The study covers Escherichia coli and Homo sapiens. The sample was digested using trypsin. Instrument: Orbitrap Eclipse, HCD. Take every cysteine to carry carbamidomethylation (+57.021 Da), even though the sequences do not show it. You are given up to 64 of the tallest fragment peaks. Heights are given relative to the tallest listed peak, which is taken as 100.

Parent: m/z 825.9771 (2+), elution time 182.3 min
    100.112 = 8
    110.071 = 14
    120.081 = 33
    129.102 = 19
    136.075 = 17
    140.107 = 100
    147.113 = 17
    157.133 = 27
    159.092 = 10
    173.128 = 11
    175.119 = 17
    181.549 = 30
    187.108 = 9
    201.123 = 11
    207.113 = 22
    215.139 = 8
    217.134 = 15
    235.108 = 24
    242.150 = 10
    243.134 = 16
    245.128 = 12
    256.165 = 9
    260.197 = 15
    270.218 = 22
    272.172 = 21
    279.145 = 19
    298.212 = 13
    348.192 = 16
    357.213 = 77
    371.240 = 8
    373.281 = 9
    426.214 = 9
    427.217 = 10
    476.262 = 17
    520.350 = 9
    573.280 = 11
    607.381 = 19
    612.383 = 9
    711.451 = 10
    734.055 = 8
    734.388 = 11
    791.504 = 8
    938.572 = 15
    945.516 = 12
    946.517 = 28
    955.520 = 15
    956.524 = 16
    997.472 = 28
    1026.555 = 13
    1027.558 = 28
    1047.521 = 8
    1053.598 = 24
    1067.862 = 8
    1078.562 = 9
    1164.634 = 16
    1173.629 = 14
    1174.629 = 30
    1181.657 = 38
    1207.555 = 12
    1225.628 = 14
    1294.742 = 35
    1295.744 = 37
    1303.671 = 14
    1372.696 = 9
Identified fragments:
147.113 → y1
260.197 → y2
373.281 → y3
520.350 → y4
607.381 → y5
791.504 → y6
938.572 → y7
1053.598 → y8
1181.657 → y9
1294.742 → y10
357.213 → b3
129.102 → y1-H2O
1164.634 → y9-NH3
348.192 → b6-H2O^2
1026.555 → b8-H2O
120.081 → imm(F)
1295.744 → y10 M+1
Best candidate: TAK(prop)LQDFK(prop)SFLLK
Posterior probability: 90%
Mods: propionylation on K3 and propionylation on K8 | Molecular formula: C79H127N17O21 | Theoretical neutral mass: 1649.9392 Da | Error: +0.2 ppm | Explained intensity: 34% | Bond coverage: 10 of 12 | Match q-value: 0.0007 | Source protein: Serine hydroxymethyltransferase, mitochondrial (SHMT2, P34897) | Location: 462-474 | Taxon: Homo sapiens | Neutral mass: 1649.940 Da | Order not shown by the fragments: T1-K3